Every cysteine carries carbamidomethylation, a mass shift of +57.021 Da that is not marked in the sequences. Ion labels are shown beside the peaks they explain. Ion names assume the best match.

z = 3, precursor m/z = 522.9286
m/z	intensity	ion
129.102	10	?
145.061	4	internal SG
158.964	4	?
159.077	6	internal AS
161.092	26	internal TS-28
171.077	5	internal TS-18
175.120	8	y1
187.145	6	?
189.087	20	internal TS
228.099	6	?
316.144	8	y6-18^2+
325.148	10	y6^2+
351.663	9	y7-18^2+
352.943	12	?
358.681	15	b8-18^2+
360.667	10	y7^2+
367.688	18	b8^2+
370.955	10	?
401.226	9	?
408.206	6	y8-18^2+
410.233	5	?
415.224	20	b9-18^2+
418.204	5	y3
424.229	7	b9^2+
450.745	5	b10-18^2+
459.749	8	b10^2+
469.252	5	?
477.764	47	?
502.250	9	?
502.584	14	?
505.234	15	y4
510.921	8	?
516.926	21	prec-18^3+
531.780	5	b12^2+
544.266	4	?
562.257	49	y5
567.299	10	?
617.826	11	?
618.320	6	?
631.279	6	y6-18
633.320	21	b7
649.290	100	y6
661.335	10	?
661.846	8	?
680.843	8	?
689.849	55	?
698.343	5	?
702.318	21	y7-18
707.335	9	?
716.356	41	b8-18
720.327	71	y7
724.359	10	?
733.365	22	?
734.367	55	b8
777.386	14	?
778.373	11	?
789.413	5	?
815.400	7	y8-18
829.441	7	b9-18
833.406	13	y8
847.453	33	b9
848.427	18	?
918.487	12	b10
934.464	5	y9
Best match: KTSGSTATLASGSQDR
Probability: 0.99
Also possible: nothing close
PTMs: none
Precursor mass error: -0.4 ppm
Cleavages seen: 8 of 15
Protein: Elongator complex protein 2 (elp2, O94533)
Location: 201-216
Taxon: Schizosaccharomyces pombe
Neutral mass: 1565.764 Da

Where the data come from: Species sampled: Schizosaccharomyces pombe. Tandem affinity purification of Cwf28-TAP complexes; DTT reduction, iodoacetamide alkylation, overnight trypsin digestion, C18 microtip cleanup; nanoLC C18 60-min gradient on Orbitrap Elite, DDA Top15 HCD; technical duplicates; MaxQuant iBAQ. Recorded for this sample: strain: h- cwf28-TAP::KanMX4; genotype: Cwf28 C-terminally TAP-tagged; material: tandem affinity purification eluate from cells; treatment: bait: Cwf28-TAP; medium: YE + 5S, 32 °C; extract: tandem affinity purification, tryptic digest. Protease for the digest: trypsin. Fragmentation by HCD; spectra measured on LTQ Orbitrap Elite.